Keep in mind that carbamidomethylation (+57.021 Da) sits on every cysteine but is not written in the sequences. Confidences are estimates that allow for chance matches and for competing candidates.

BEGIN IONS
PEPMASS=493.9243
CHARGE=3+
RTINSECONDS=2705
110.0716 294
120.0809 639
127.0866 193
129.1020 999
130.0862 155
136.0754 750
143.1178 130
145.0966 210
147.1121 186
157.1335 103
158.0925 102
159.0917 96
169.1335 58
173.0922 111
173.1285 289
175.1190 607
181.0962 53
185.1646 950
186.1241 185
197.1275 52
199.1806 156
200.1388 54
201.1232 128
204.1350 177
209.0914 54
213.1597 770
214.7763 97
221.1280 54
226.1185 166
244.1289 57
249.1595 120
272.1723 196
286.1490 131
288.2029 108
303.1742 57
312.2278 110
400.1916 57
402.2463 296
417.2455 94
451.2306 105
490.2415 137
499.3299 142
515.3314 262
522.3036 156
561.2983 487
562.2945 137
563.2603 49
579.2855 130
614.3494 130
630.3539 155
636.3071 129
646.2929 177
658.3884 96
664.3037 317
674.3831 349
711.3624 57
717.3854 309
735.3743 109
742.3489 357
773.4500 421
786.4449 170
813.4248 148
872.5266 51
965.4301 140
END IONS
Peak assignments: {"120.0809": "imm(F)", "158.0925": "y1-17", "175.1190": "y1", "286.1490": "y2-17", "303.1742": "y2", "402.2463": "y3", "490.2415": "b4", "515.3314": "y4", "630.3539": "y5", "636.3071": "a6", "646.2929": "b6-18", "664.3037": "b6", "717.3854": "y6", "965.4301": "b9"}
Possible peptides: {"ARFDSSVSDIVQR": "99%"}
Mods: none
Formula: C62H102N20O22
Monoisotopic mass: 1478.7478 Da
Error: +2.2 ppm
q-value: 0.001
Species: Dreissena polymorpha
Residues the ladder does not order: A1-D4
Further peaks fit a co-eluting peptide: LVVLGSGGVGK, 2+, precursor 493.31. Ions: y1 147.1121, y2 204.1350, b2 213.1597, b3 312.2278, y5 417.2455, y7 561.2983, y8 674.3831, y9 773.4500

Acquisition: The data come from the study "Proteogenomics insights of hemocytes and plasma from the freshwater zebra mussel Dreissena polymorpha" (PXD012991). The specimen is from Dreissena polymorpha. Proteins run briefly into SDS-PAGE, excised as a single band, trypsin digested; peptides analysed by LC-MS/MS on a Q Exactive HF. The digest was prepared with trypsin.